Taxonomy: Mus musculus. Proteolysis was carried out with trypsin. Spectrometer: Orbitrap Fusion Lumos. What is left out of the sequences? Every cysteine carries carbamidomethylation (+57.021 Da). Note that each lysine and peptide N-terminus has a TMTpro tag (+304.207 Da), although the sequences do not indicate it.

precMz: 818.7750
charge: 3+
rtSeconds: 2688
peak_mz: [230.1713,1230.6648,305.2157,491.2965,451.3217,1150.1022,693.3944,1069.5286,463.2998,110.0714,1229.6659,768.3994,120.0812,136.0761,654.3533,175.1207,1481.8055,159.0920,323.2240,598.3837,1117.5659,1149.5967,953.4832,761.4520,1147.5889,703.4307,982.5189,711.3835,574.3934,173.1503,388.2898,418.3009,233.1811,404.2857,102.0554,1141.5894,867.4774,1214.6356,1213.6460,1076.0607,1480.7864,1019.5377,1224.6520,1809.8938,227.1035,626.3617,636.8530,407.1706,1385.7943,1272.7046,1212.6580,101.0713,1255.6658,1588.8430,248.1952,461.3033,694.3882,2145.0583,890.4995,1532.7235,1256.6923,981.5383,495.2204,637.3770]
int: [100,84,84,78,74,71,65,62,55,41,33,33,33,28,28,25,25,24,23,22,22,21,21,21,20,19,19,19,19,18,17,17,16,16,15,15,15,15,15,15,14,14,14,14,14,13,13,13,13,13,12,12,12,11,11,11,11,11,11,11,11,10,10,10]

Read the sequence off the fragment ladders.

The precursor has m/z 818.7750 and charge 3+, which gives a neutral mass of 2453.303 Da.

y series, read from the C-terminus, beginning at water plus a proton (19.018):
y1 451.3217: +432.3039 = K(+304.21)
y2 598.3837: +147.0620 = F
y3 761.4520: +163.0683 = Y
y4 890.4995: +129.0475 = E
y5 1019.5377: +129.0382 = E
y7 1272.7046: +253.1669 = possibly P + R (order not shown)
y8 1385.7943: +113.0897 = L/I
Between the last y ion and the whole peptide (MH+): 1068.52 = a stretch of undetermined residues

b ladder, starting at 1.007 for a proton, read from the N-terminus:
b1 491.2965: +490.2892 = W with the terminal +304.21
b2 654.3533: +163.0568 = Y
b3 711.3835: +57.0302 = G
b4 768.3994: +57.0159 = G
b5 867.4774: +99.0780 = V
b7 1069.5286: +202.0512 = possibly D + S (order not shown)

Partial sequence: WYGGV[202.0512 Da]L[253.1669 Da]EEYFK. Each L may be isoleucine.

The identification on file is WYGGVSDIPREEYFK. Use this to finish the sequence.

SD weighs 202.059, for the gap of 202.0512.
PR weighs 253.154, for the gap of 253.1669.
The peptide's calculated mass is 2453.288 Da.

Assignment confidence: 99%
What each peak is:
451.3217,y1
598.3837,y2
761.4520,y3
890.4995,y4
1019.5377,y5
1272.7046,y7
636.8530,y7(2+)
1385.7943,y8
693.3944,y8(2+)
982.5189,y14(2+)
491.2965,b1
654.3533,b2
711.3835,b3
768.3994,b4
867.4774,b5
1069.5286,b7
1255.6658,y7-NH3
463.2998,a1
626.3617,a2
102.0554,E immonium
120.0812,F immonium
136.0761,Y immonium
159.0920,W immonium
305.2157,intact tag